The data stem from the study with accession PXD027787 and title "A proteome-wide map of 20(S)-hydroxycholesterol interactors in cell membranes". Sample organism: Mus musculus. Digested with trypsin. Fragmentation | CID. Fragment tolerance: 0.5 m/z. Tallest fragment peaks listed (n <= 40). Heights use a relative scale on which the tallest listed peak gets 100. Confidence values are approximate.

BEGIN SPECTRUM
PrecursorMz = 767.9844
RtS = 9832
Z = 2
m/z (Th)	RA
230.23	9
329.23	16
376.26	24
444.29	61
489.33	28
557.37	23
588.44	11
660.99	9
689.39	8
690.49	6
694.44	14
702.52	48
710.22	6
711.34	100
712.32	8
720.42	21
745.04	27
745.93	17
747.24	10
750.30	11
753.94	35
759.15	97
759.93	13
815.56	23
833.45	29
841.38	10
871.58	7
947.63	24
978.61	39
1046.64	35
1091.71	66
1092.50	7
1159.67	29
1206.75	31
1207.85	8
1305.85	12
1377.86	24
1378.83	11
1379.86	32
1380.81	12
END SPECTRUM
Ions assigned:
y(1) +K(tmt) 376.26
y(2) +L 489.33
y(3) +V 588.44
y(4) +N 702.52
y(5) +L 815.56
y(6) +Y 978.61
y(7) +I 1091.71
y(8) +D 1206.75
b(1) +(tmt)-V 329.23
b(2) +D 444.29
b(3) +I 557.37
b(4) +Y 720.42
b(5) +L 833.45
b(6) +N 947.63
b(7) +V 1046.64
b(8) +L 1159.67
precursor-H2O 2+ 759.15
y(8) isotope 1207.85
Peptide call: (tmt)-VDIYLNVLK(tmt) (0.99)
Mods: a TMT 6/10/11-plex tag on the N-terminus and a TMT 6/10/11-plex tag on K9
Chemical formula: C67[13C]8H125N13[15N]2O18
Calculated mass: 1533.9536 Da
Error: +0.4 ppm
Share of listed intensity explained: 61%
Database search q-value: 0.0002
Measured neutral mass: 1533.954 Da
Order not fixed by the main ion series: none